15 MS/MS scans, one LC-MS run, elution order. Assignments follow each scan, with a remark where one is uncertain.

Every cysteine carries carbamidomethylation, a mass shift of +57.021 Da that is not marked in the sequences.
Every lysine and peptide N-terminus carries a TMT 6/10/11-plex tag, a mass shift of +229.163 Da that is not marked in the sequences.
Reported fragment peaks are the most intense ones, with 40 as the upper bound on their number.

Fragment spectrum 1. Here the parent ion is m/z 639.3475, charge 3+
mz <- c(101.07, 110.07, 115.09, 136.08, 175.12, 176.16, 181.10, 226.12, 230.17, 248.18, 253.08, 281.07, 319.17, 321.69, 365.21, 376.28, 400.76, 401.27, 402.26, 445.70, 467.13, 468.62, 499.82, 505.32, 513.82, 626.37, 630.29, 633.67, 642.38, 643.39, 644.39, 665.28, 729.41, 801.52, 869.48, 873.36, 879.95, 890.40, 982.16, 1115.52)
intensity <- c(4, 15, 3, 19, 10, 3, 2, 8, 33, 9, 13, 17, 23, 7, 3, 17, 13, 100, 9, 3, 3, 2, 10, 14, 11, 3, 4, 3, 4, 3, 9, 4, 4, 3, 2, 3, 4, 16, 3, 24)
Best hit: KVDPQPQSSGDGSR
Probability correct: 80%
Competing matches: none in contention
Ion assignments: 401.27 -> b3^2, 230.17 -> whole tag, 1115.52 -> y11, 319.17 -> y3, 890.40 -> y9, 513.82 -> b5^2, 175.12 -> y1, 226.12 -> int. PQ, 101.07 -> immonium Q, 665.28 -> y7, 626.37 -> b7^2, 801.52 -> b3, 445.70 -> y9^2, 633.67 -> prec-NH3^3

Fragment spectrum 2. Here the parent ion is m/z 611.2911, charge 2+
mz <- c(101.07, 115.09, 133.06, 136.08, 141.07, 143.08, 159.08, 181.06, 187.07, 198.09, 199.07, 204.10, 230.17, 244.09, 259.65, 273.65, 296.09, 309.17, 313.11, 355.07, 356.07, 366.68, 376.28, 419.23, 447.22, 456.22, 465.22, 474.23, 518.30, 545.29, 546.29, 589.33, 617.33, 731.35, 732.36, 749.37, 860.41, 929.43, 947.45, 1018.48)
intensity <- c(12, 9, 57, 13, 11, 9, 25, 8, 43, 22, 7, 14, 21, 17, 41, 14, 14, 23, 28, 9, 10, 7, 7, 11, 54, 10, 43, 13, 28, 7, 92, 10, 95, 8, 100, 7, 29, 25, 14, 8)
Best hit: GCVADQSAAN
Probability correct: 99%
Competing matches: none in contention
Formula: C45[13C]4H81N14[15N]O19S | Calculated mass: 1220.5658 Da | Protein: Albumin (ALB, P49064) | Cleavage: one end was not made by the enzyme
Ion assignments: 732.36 -> b5, 617.33 -> b4, 546.29 -> b3, 133.06 -> y1, 447.22 -> b2, 187.07 -> y2-NH3, 860.41 -> b6, 518.30 -> a3, 159.08 -> int. SA, 929.43 -> b7-H2O, 230.17 -> whole tag, 244.09 -> int. DQ, 947.45 -> b7, 204.10 -> y2, 101.07 -> immonium Q, 141.07 -> int. SA-H2O, 419.23 -> a2, 589.33 -> a4, 115.09 -> int. AA-CO, 143.08 -> int. AA, 1018.48 -> b8

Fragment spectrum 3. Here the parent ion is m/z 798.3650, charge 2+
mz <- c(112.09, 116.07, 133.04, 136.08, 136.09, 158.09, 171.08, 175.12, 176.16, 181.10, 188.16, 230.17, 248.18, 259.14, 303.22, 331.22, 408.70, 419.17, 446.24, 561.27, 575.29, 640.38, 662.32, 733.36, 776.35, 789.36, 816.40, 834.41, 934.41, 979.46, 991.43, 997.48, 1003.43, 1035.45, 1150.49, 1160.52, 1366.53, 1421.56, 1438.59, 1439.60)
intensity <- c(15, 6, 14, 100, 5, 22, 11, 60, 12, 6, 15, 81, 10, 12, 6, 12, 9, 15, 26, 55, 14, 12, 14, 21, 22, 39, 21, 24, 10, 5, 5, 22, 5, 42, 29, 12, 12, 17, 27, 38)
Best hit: TEDSATYYCTR
Probability correct: 55%
Competing matches: TDESATYYCTR (20%)
These differ by one swap of neighbours.
Ion assignments, taking the likeliest candidate: 136.08 -> immonium Y, 230.17 -> whole tag, 175.12 -> y1, 789.36 -> prec-H2O^2, 834.41 -> b6, 158.09 -> y1-NH3, 997.48 -> b7, 733.36 -> b5, 816.40 -> b6-H2O, 112.09 -> immonium R-NH3, 419.17 -> y3-NH3, 662.32 -> b4, 575.29 -> b3, 133.04 -> immonium C(cam), 331.22 -> b1, 259.14 -> y2-NH3, 934.41 -> y7, 303.22 -> a1, 979.46 -> b7-H2O, 1003.43 -> y8-H2O

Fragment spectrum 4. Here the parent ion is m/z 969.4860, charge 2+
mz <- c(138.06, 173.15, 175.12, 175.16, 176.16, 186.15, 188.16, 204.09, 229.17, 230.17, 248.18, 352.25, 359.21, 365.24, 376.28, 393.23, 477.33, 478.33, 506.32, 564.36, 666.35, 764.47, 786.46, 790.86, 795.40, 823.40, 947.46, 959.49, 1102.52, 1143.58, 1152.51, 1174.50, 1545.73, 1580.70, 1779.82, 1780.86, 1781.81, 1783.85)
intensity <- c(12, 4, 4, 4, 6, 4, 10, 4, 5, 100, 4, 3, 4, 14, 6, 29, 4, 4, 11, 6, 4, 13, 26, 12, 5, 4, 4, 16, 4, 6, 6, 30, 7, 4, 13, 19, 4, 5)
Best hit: YICENQDSISTK + a sodium ion in place of a proton (+21.982 Da) (site open)
Probability correct: 90%
Competing matches: none in contention
Protein: Albumin (ALB, P49064)
Ion assignments: 230.17 -> whole tag, 1174.50 -> b7, 393.23 -> b1, 365.24 -> a1, 764.47 -> y5, 506.32 -> b2, 1545.73 -> y11, 376.28 -> y1, 564.36 -> y3, 1143.58 -> y8, 795.40 -> b4, 666.35 -> b3, 478.33 -> a2, 477.33 -> y2

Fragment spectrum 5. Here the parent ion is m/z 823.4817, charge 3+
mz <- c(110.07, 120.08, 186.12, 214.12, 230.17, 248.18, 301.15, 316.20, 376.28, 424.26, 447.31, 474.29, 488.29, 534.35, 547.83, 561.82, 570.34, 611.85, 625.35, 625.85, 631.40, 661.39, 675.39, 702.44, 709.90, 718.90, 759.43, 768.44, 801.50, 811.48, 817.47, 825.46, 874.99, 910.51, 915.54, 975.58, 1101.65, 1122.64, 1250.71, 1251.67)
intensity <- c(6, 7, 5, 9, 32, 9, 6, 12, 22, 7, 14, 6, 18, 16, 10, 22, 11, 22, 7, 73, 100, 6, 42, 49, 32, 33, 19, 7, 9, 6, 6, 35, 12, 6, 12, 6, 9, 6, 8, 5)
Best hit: KMEQFQVSVNVAP(+15.99)SAK picked at isotope +2
Probability correct: 90%
Competing matches: none in contention
Formula: C101[13C]12H187N24[15N]3O31S | Calculated mass: 2465.3921 Da | Protein: Inter-alpha-trypsin inhibitor heavy chain 4 (ITIH4, A0ABI7XZM6)
Ion assignments: 625.85 -> b6^2, 675.39 -> b7^2, 825.46 -> b10^2, 718.90 -> b8^2, 230.17 -> whole tag, 709.90 -> b8-H2O^2, 376.28 -> y1, 561.82 -> b5^2, 759.43 -> b9-H2O^2, 488.29 -> b4^2, 534.35 -> y3, 447.31 -> y2, 874.99 -> b11^2, 214.12 -> int. VN, 1250.71 -> b6, 424.26 -> b3^2, 768.44 -> b9^2, 120.08 -> immonium F, 975.58 -> b4, 910.51 -> b12^2, 301.15 -> int. SVN, 1122.64 -> b5, 186.12 -> int. VN-CO

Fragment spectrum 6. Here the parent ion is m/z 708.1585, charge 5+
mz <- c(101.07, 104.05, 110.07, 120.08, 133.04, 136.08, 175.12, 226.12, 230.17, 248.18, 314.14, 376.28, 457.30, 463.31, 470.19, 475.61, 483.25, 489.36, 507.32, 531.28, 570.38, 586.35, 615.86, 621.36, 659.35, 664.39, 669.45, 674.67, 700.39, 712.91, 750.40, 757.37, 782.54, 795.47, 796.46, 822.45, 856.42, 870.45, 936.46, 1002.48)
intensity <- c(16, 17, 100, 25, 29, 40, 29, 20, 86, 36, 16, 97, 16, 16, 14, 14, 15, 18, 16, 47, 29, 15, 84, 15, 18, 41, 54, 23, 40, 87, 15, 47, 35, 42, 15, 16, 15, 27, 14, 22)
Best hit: WDPELTCTEVQM(+15.99)QSCPPPPQIPNAHK picked at isotope +2
Probability correct: 85%
Competing matches: none in contention
Formula: C148[13C]8H242N38[15N]2O47S3 | Calculated mass: 3533.7147 Da | Protein: Sushi domain-containing protein (CFH, A0ABI7ZF47)
Ion assignments: 110.07 -> immonium H, 376.28 -> y1, 712.91 -> y11^2, 230.17 -> whole tag, 615.86 -> y9^2, 757.37 -> b4, 531.28 -> b2, 795.47 -> y5, 664.39 -> y10^2, 133.04 -> immonium C(cam), 870.45 -> b5, 226.12 -> int. PQ, 104.05 -> immonium M, 101.07 -> immonium Q, 475.61 -> y11^3

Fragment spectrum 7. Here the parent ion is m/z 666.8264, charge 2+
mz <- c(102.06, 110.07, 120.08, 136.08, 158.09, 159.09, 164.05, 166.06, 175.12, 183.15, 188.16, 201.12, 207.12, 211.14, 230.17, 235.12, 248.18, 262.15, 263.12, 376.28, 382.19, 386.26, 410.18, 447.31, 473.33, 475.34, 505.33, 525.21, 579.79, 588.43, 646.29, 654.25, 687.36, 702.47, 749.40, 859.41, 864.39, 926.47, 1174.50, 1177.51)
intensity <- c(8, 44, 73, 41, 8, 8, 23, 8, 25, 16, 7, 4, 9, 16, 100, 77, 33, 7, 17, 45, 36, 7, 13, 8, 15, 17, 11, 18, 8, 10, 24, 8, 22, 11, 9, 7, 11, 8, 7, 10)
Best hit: EN(+0.98)GDFAFFR
Probability correct: 65%
Competing matches: none in contention
Ion assignments: 230.17 -> whole tag, 120.08 -> immonium F, 175.12 -> y1, 646.29 -> b4, 687.36 -> y5, 864.39 -> b6, 158.09 -> y1-NH3, 102.06 -> immonium E, 859.41 -> y7

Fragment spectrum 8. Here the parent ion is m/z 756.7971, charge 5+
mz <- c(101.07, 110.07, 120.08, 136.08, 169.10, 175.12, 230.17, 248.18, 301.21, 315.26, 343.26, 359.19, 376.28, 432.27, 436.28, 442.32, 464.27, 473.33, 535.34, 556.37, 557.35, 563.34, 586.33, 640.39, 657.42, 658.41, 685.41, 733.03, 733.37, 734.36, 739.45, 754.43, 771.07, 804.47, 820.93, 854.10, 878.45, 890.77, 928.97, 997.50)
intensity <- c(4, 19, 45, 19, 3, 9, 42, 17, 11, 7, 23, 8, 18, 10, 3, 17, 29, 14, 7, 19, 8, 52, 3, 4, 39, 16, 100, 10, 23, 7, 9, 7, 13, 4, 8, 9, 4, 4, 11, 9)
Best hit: AYVPPSTFQGLFTFHTDLCQAHKEELQR picked at isotope +1
Probability correct: 90%
Competing matches: none in contention
Formula: C166[13C]8H262N42[15N]2O48S | Calculated mass: 3777.9343 Da | Protein: Albumin domain-containing protein (AFM, A0ABI7XFI2)
Ion assignments: 563.34 -> b3, 120.08 -> immonium F, 230.17 -> whole tag, 464.27 -> b2, 136.08 -> immonium Y, 110.07 -> immonium H, 928.97 -> y13^2, 301.21 -> b1, 997.50 -> y14^2, 175.12 -> y1, 820.93 -> y11^2, 535.34 -> a3, 101.07 -> immonium Q, 878.45 -> y12^2, 436.28 -> a2

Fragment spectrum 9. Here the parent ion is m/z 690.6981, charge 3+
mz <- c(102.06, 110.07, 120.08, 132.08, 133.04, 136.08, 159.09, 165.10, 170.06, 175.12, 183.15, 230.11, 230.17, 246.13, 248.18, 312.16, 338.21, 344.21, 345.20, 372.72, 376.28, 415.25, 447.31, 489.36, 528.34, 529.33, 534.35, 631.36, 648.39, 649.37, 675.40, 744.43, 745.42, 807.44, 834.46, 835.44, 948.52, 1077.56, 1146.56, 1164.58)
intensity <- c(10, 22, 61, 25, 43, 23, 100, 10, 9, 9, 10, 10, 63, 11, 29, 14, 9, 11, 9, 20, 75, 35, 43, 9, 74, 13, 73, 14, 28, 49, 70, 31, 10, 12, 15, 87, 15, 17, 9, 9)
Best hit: NALFCLESAWNSAK picked at isotope +1
Probability correct: 70%
Competing matches: none in contention
Ion assignments: 159.09 -> immonium W, 835.44 -> b5, 376.28 -> y1, 528.34 -> b3, 534.35 -> y3, 675.40 -> b4, 230.17 -> whole tag, 120.08 -> immonium F, 133.04 -> immonium C(cam), 447.31 -> y2, 415.25 -> b2, 648.39 -> y4, 1077.56 -> b7, 948.52 -> b6, 834.46 -> y5, 631.36 -> y4-NH3, 807.44 -> a5, 344.21 -> b1, 102.06 -> immonium E

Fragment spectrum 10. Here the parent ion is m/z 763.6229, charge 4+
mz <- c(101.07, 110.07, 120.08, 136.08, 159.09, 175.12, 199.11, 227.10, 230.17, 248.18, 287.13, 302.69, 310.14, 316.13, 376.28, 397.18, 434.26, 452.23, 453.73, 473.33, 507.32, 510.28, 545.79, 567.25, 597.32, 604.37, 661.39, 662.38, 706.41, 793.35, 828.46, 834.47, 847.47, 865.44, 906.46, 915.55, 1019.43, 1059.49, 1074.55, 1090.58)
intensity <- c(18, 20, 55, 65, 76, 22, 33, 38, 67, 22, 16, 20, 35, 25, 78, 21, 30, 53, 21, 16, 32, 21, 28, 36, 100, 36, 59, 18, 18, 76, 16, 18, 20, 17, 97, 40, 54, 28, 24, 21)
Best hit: GFYPPDIAVEWEITGQPEPEN(+0.98)NYR
Probability correct: 90%
Competing matches: none in contention
Formula: C137[13C]4H200N31[15N]O44 | Calculated mass: 3050.4501 Da | Protein: IgG constant region (A0A291NHG6)
Ion assignments: 597.32 -> b3, 906.46 -> b6, 159.09 -> immonium W, 793.35 -> y6, 230.17 -> whole tag, 136.08 -> immonium Y, 120.08 -> immonium F, 452.23 -> y3, 227.10 -> int. PE, 567.25 -> y4, 310.14 -> int. PPD, 199.11 -> int. PE-CO, 434.26 -> b2, 316.13 -> int. EW, 175.12 -> y1, 397.18 -> y6^2, 1090.58 -> b8, 101.07 -> immonium Q, 287.13 -> int. TGQ

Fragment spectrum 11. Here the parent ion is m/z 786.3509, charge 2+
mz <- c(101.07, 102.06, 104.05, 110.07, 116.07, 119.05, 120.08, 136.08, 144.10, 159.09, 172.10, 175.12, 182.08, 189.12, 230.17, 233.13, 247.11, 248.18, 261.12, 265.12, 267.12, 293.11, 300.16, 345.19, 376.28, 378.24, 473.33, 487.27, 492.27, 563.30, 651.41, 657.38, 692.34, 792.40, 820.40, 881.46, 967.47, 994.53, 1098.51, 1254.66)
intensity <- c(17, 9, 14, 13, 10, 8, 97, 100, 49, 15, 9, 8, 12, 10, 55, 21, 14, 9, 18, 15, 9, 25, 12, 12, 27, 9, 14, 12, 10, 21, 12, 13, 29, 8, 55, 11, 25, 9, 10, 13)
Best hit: DFAEQFMYEY
Probability correct: 99%
Competing matches: none in contention
Formula: C71[13C]4H99N12[15N]O22S | Calculated mass: 1570.6853 Da | Protein: Vitamin D-binding protein (GC, A0ABI7XRM3) | Cleavage: one end was not made by the enzyme
Ion assignments: 136.08 -> immonium Y, 120.08 -> immonium F, 820.40 -> b5, 230.17 -> whole tag, 692.34 -> b4, 293.11 -> y2-H2O, 967.47 -> b6, 563.30 -> b3, 101.07 -> immonium Q, 104.05 -> immonium M, 182.08 -> y1, 345.19 -> b1, 1098.51 -> b7, 492.27 -> b2, 102.06 -> immonium E, 792.40 -> a5

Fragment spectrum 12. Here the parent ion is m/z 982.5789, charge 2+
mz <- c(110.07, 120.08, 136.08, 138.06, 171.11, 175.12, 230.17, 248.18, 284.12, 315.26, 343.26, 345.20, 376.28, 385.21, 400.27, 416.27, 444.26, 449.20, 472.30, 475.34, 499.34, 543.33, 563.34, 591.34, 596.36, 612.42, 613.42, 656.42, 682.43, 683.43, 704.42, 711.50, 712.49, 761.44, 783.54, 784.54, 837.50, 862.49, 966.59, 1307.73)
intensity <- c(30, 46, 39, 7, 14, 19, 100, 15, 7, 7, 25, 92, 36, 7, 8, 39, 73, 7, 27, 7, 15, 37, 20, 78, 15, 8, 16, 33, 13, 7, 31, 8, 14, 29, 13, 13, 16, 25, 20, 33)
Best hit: LEALPEDVLAPLGQLR picked at isotope +1
Probability correct: 80%
Competing matches: none in contention
Ion assignments: 230.17 -> whole tag, 543.33 -> b3, 656.42 -> b4, 1307.73 -> y12, 472.30 -> b2, 343.26 -> b1, 175.12 -> y1, 315.26 -> a1, 683.43 -> y6

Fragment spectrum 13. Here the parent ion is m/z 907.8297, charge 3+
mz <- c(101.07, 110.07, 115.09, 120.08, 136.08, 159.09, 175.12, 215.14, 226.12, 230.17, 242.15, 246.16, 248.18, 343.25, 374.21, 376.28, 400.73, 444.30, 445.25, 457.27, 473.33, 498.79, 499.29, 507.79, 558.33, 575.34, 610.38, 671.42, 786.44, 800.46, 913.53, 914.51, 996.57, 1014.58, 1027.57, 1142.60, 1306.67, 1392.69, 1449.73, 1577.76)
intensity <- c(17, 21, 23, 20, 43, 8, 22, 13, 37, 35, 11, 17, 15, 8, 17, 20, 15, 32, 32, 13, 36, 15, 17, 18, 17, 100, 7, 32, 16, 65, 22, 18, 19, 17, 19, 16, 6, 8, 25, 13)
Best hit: LTMP(+15.99)QLTLQGSYDLQDLLAQAR picked at isotope +1
Probability correct: 75%
Competing matches: LTM(+15.99)PQLTLQGSYDLQDLLAQAR picked at isotope +1 (15%)
Same sequence; the site is what is uncertain.
Protein: Angiotensinogen (AGT, A0ABI7XUA2)
Ion assignments, taking the likeliest candidate: 575.34 -> b3, 136.08 -> immonium Y, 230.17 -> whole tag, 671.42 -> y6, 445.25 -> y4, 444.30 -> b2, 1449.73 -> y13, 175.12 -> y1, 1027.57 -> y9, 914.51 -> y8, 101.07 -> immonium Q, 246.16 -> y2, 374.21 -> y3, 558.33 -> y5, 786.44 -> y7, 1142.60 -> y10, 215.14 -> int. LT, 242.15 -> int. QL, 1392.69 -> y12, 343.25 -> b1

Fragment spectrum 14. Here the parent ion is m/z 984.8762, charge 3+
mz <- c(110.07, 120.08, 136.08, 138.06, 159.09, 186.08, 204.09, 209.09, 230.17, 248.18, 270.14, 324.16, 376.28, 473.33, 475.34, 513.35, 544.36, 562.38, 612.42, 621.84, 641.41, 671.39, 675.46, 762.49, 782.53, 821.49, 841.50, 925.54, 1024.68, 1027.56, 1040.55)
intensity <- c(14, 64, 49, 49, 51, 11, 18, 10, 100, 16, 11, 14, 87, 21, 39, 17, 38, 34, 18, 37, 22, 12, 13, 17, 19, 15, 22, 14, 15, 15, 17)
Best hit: VINN(+0.98)GLWNTVSVEELEYSISVK
Probability correct: 75%
Competing matches: VIN(+0.98)NGLWNTVSVEELEYSISVK (10%)
Protein: Vitamin K-dependent protein S (PROS1, A0ABI7XN73)
Ion assignments, taking the likeliest candidate: 230.17 -> whole tag, 376.28 -> y1, 159.09 -> immonium W, 136.08 -> immonium Y, 475.34 -> y2, 544.36 -> y3-H2O, 562.38 -> y3, 841.50 -> b6, 762.49 -> y5, 925.54 -> y6, 675.46 -> y4, 671.39 -> b4

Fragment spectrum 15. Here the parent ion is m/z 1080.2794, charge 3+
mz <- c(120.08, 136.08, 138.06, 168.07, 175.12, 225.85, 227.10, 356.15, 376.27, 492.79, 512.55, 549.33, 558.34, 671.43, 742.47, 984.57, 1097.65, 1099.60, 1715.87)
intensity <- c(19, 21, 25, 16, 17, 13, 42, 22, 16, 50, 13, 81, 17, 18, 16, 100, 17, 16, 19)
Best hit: TLNLAQNLLAQLPEELFDPLGSLQTLR picked at isotope +2
Probability correct: 90%
Competing matches: none in contention
Formula: C143[13C]4H243N36[15N]O44 | Calculated mass: 3235.8019 Da | Protein: Carboxypeptidase N subunit 2 (CPN2, A0ABI7ZCT4)
Ion assignments: 984.57 -> b7, 492.79 -> y9^2, 227.10 -> int. PE, 356.15 -> int. PEE, 120.08 -> immonium F, 671.43 -> b4, 1097.65 -> b8, 558.34 -> b3, 175.12 -> y1, 742.47 -> b5, 1099.60 -> y10

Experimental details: The sample material stems from Felis catus. Peptides were produced with trypsin as the protease. The instrument in this experiment was Q Exactive.